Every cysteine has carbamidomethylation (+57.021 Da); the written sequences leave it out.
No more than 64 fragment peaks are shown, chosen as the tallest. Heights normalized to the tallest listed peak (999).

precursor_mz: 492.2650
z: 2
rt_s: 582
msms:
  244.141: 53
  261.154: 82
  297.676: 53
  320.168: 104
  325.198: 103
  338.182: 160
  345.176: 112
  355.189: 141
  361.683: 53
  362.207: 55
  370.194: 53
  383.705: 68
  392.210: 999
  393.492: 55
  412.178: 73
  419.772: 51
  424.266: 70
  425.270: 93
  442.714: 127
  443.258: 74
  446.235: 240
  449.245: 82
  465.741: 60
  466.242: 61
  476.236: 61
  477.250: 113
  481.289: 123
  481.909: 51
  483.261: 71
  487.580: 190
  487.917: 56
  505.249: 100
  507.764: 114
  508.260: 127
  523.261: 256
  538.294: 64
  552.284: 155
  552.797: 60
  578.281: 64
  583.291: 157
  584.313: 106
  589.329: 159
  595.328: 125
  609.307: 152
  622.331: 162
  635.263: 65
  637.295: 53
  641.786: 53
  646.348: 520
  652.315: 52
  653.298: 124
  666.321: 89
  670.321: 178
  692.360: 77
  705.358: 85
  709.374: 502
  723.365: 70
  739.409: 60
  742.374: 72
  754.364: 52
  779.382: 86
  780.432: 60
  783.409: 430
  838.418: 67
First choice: SLHGQVTNK, 99%
Mods: none
Formula: C41H70N14O14
Cleavages seen: 6 of 8
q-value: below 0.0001
Neutral mass: 982.515 Da
Order not fixed by the main ion series: S1-L2, N8-K9
Assigned peaks: 261.15 y2 +NK | 362.21 y3 +T | 589.33 y5 +QV | 646.35 y6 +G | 783.41 y7 +H | 392.21 y7^2 | 338.18 b3 +SLH | 523.26 b5 +GQ | 622.33 b6 +V | 723.37 b7 +T | 345.18 y3-17 | 443.26 y4-18 | 320.17 b3-18 | 505.25 b5-18 | 705.36 b7-18 | 483.26 prec-18^2

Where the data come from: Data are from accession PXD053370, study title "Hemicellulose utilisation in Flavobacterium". The sample derives from Flavobacterium sp. F52. Protein digestion was performed with trypsin. Tandem mass spectra were obtained on Orbitrap Fusion.